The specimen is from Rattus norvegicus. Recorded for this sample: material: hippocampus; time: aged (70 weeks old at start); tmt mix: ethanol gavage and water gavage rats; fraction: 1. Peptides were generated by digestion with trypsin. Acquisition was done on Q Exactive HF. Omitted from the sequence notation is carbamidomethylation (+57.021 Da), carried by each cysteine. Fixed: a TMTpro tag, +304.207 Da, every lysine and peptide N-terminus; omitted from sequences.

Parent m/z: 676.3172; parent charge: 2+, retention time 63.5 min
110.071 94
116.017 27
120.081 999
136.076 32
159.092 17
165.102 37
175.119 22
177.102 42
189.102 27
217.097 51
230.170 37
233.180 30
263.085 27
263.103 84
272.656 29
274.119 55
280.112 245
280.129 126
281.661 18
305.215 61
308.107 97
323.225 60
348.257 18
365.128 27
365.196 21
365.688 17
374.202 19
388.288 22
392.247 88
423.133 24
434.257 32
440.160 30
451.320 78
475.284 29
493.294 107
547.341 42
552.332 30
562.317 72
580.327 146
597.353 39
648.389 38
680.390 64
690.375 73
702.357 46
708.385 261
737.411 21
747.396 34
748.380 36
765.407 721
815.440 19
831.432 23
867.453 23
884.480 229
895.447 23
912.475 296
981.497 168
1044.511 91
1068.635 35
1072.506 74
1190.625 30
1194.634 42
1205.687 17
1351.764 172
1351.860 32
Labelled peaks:
120.081: imm F
263.103: y2-NH3
280.112: int(FC-CO)
280.129: y2
305.215: intact tag
308.107: int(FC)
365.128: int(GFC)
392.247: b1
423.133: y3-NH3
440.160: y3
475.284: b2-H2O
493.294: b2
552.332: a3
562.317: b3-H2O
580.327: b3
680.390: a4
690.375: b4-H2O
708.385: b4
737.411: a5
747.396: b5-H2O
748.380: b5-NH3
765.407: b5
884.480: a6
895.447: b6-NH3
912.475: b6
1044.511: a7
1072.506: b7
Sequences that fit:
1. STSQGFCFN: very strong
Mods: only the fixed ones
Calculated monoisotopic mass: 1350.6199 Da
Cleavages seen: 7 of 8
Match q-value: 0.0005
Protein: Septin-11 (Septin11, B3GNI6)
Protein positions: 35-43
Precursor neutral mass: 1350.620 Da